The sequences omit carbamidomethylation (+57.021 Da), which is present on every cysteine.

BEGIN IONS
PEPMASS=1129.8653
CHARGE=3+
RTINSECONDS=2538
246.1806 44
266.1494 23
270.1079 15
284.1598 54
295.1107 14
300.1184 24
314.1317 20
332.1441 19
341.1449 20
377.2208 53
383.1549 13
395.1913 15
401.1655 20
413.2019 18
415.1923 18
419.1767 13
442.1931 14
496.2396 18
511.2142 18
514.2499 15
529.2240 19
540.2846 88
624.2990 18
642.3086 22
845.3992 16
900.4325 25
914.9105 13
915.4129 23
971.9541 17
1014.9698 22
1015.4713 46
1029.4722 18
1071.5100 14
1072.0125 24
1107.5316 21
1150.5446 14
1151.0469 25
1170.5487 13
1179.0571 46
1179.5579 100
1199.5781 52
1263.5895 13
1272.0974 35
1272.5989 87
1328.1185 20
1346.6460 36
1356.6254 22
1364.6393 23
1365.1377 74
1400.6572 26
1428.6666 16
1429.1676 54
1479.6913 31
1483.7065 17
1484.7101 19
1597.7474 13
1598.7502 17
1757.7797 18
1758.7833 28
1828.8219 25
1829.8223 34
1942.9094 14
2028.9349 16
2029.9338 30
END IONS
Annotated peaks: 246.1806 is y2 +VK, 377.2208 is y3 +M, 540.2846 is y4 +Y, 900.4325 is y7 +CTV, 1029.4722 is y8 +E, 1199.5781 is y10 +GL, 1346.6460 is y11 +F, 1483.7065 is y12 +H, 1597.7474 is y13 +N, 1757.7797 is y14 +C, 1828.8219 is y15 +A, 914.9105 is y15++, 2028.9349 is y17 +SL, 1014.9698 is y17++, 1071.5100 is y18++ +L, 1150.5446 is y20++ +SA, 1179.0571 is y21++ +G, 1272.0974 is y22++ +W, 1364.6393 is y24++ +GQ, 1428.6666 is y26++ +GA, 845.3992 is b9, 1170.5487 is y21-NH3++, 1263.5895 is y22-NH3++, 284.1598 is b3-H2O, 413.2019 is b4-H2O, 514.2499 is b5-H2O, 642.3086 is b7-H2O, 295.1107 is YM internal, 314.1317 is TET-H2O internal, 332.1441 is TET internal, 419.1767 is STET internal, 915.4129 is y15++ iso1, 1015.4713 is y17++ iso1, 1072.0125 is y18++ iso1, 1151.0469 is y20++ iso1, 1179.5579 is y21++ iso1, 1272.5989 is y22++ iso1, 1429.1676 is y26++ iso1, 1484.7101 is y12 iso1, 1598.7502 is y13 iso1, 1758.7833 is y14 iso1, 1829.8223 is y15 iso1, 2029.9338 is y17 iso1
Sequence: LSTETGAGQWGSALSLACNHFGLECTVYMVK
Estimated probability: 99%
Molecular formula: C147H227N39O47S3
Error: +0.2 ppm
Matched intensity: 74%
Bonds covered: 18 of 30
From protein: Tryptophan synthase beta chain (trpB, A3DER4)
Organism: Acetivibrio thermocellus
Precursor neutral mass: 3386.574 Da
Order taken from the database: L1-T5, G6-A7, G8-Q9, S12-A13, S15-L16, G22-L23, C25-V27, V30-K31

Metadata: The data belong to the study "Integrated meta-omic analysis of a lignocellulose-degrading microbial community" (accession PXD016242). Conditions of this sample: organism: SEM1b microbial consortium (Ruminiclostridium thermocellum, Coprothermobacter proteolyticus, Methanothermobacter thermautotrophicus and others); material: cells from culture; medium: spruce cellulose medium; time: 18 h. The digestion used trypsin. The fragmentation method was HCD, and the measurements were made on Q Exactive.